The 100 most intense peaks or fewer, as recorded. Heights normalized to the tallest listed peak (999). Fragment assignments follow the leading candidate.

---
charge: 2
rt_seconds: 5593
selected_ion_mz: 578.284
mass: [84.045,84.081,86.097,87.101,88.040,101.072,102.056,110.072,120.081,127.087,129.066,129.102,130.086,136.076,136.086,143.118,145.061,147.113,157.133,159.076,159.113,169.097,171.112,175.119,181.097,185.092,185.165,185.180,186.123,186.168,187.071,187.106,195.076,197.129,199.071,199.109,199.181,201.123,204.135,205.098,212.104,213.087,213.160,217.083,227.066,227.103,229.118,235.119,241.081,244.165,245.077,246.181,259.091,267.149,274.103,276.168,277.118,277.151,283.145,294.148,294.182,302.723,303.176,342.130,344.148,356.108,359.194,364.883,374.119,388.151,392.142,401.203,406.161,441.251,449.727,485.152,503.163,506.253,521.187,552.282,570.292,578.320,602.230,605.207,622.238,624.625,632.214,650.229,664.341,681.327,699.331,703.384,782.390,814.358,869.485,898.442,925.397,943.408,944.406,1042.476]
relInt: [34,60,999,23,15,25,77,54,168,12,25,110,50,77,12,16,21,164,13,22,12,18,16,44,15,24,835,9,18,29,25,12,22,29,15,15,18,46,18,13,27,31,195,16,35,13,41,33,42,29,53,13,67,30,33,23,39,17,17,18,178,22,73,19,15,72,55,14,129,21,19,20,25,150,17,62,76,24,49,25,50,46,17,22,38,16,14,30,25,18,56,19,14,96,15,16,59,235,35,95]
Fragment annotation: 147.113 is y1, 294.182 is y2, 441.251 is y3, 570.292 is y4, 699.331 is y5, 814.358 is y6, 943.408 is y7, 1042.476 is y8, 213.160 is b2, 129.102 is y1-H2O, 130.086 is y1-NH3, 276.168 is y2-H2O, 277.151 is y2-NH3, 552.282 is y4-H2O, 681.327 is y5-H2O, 925.397 is y7-H2O, 185.165 is a2, 201.123 is VE-CO internal, 217.083 is ED-CO internal, 227.066 is ED-H2O internal, 229.118 is VE internal, 241.081 is EE-H2O internal, 245.077 is ED internal, 259.091 is EE internal, 277.118 is EF internal, 344.148 is VED internal, 356.108 is EDE-H2O internal, 374.119 is EDE internal, 388.151 is EEF-H2O internal, 406.161 is EEF internal, 503.163 is EDEE internal, 521.187 is DEEF internal, 84.045 is imm(E-H2O), 84.081 is imm(K-NH3), 86.097 is imm(L/I), 88.040 is imm(D), 102.056 is imm(E), 120.081 is imm(F), 87.101 is imm(L/I) iso1, 186.168 is a2 iso1, 944.406 is y7 iso1
Shortlist:
  IVEDEEFFK: near certain
Theoretical neutral mass: 1154.5496 Da
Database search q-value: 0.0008
Protein match: Apolipoprotein L3-like (CELE_F07F6.8, Q8WQF7)
Protein's organism: Caenorhabditis elegans
Neutral mass: 1154.553 Da
Order not shown by the fragments: none

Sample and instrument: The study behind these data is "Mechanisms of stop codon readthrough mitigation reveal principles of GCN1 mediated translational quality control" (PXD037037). Species in the dataset: Caenorhabditis elegans and Homo sapiens. The protein sample was treated with trypsin for digestion. Tandem mass spectra were obtained on Q Exactive HF by means of HCD fragmentation.